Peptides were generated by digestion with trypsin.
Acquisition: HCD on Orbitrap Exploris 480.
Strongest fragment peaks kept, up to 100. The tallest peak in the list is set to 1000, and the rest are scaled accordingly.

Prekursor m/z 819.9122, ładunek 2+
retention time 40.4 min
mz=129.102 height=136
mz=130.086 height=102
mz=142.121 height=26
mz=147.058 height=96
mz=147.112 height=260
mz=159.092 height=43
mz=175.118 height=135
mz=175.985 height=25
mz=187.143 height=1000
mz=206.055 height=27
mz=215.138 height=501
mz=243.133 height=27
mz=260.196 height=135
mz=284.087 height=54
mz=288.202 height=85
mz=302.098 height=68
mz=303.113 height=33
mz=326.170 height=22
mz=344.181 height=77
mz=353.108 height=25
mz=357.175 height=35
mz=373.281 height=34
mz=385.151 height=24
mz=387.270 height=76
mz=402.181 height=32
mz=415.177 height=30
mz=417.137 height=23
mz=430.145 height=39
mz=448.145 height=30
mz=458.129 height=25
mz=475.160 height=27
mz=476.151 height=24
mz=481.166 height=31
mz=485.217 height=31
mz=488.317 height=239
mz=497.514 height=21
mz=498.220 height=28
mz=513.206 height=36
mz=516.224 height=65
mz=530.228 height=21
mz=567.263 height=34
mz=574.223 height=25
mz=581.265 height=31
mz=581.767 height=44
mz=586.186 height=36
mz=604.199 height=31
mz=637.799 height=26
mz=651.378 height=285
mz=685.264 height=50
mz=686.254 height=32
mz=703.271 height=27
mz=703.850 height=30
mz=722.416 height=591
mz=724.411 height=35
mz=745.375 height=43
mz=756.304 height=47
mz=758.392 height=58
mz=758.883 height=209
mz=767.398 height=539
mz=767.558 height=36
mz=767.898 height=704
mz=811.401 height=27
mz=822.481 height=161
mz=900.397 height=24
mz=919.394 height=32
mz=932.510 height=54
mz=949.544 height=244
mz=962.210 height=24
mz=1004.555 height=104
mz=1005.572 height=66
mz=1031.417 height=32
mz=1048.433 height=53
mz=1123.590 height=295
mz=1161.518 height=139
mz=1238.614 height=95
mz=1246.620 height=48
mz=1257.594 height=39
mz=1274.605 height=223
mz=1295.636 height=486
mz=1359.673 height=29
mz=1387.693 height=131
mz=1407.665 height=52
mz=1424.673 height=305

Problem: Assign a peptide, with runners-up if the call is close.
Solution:
- TLEGDC(pam)QVAYTVIR 90%

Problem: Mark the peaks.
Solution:
175.118: y1
187.143: a2
215.138: b2
243.133: internal LE
284.087: internal EGD-H2O
288.202: y2
302.098: internal EGD
303.113: internal C(pam)Q
326.170: b3-H2O
344.181: b3
387.270: y3
402.181: internal C(pam)QV
475.160: internal GDC(pam)Q
488.317: y4
498.220: b5-H2O
516.224: b5
651.378: y5
722.416: y6
811.401: prec-NH3++
932.510: y8-NH3
949.544: y8
1123.590: y9
1238.614: y10
1295.636: y11
1424.673: y12

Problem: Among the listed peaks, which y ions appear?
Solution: y1, y2, y3, y4, y5, y6, y8, y9, y10, y11 and y12.